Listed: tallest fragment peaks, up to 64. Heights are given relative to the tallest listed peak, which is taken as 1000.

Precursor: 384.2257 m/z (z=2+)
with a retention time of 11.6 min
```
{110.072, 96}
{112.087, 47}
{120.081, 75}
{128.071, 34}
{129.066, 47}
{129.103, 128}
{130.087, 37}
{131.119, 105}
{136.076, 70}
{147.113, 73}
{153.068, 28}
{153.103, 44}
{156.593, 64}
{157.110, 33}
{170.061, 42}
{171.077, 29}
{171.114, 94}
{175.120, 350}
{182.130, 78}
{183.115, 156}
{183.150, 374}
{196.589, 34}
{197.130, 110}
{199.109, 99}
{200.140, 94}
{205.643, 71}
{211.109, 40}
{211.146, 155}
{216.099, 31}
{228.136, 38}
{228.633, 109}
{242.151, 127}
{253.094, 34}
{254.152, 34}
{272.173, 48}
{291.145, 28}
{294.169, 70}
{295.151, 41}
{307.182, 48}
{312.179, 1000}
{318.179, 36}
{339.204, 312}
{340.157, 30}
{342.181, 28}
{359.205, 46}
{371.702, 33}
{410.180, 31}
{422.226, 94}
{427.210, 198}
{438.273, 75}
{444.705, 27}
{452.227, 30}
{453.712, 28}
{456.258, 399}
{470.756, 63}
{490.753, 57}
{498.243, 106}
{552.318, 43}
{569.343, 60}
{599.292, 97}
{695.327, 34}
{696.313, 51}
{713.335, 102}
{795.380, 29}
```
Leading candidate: TPIPPSR [fairly confident]
Theoretical neutral mass: 766.4337 Da
Organism: Homo sapiens
Precursor neutral mass: 766.437 Da
Stretches of unproven order: T1-P2, P5-S6
Fragment annotation: {"456.258": "y4", "175.120": "y1", "228.633": "y4^2", "199.109": "b2", "171.114": "a2", "569.343": "y5", "112.087": "immonium R-17", "359.205": "y3", "552.318": "y5-17", "157.110": "y1-18", "342.181": "y3-17"}

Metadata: The sample was prepared from Homo sapiens. The sample: strain: 293T; material: cell lysate; genotype: FLAG-DDHD2 overexpression; treatment: oleic acid; extract: anti-FLAG immunoprecipitation. Proteins were subjected to digestion with trypsin. Instrument: Orbitrap Fusion Lumos (fragmentation by HCD).